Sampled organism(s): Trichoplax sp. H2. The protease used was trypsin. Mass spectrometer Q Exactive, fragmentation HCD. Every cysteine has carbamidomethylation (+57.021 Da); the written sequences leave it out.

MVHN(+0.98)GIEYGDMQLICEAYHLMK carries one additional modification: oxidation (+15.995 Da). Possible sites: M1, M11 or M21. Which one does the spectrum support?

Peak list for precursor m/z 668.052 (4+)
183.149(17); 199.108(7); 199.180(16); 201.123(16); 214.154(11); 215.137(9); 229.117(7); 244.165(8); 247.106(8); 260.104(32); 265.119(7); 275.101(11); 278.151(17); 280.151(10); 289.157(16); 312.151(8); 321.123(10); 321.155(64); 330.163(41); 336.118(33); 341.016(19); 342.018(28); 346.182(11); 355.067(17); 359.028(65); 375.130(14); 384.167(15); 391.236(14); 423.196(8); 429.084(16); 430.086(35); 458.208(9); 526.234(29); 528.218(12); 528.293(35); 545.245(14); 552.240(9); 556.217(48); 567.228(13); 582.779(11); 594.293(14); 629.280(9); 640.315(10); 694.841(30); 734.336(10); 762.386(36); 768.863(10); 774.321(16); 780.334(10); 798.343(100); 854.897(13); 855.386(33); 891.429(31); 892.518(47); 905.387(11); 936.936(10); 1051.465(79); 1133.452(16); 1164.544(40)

The position is M1, as in M(+15.99)VHN(+0.98)GIEYGDMQLICEAYHLMK. ion(s): b5 at 556.217, b7 at 798.343 and b10 at 1133.452 | fits: M1 | does not fit: M11. On the basis of b5 at 556.217, b7 at 798.343 and y8 at 1051.465, the site that fits is M1, not M21.

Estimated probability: 0.95
Assigned peaks: 247.106 b2, 260.104 internal MQ, 278.151 y2, 336.118 internal YGD, 346.182 y5(2+), 375.130 internal DMQ, 384.167 b3, 391.236 y3, 423.196 internal HN(+0.98)GI, 526.234 y8(2+), 528.218 a5, 528.293 y4, 556.217 b5, 567.228 b10(2+), 582.779 y9(2+), 694.841 y11-NH3(2+), 762.386 y6, 768.863 y12(2+), 780.334 b7-H2O, 798.343 b7, 854.897 y14(2+), 891.429 y7, 1051.465 y8, 1133.452 b10, 1164.544 y9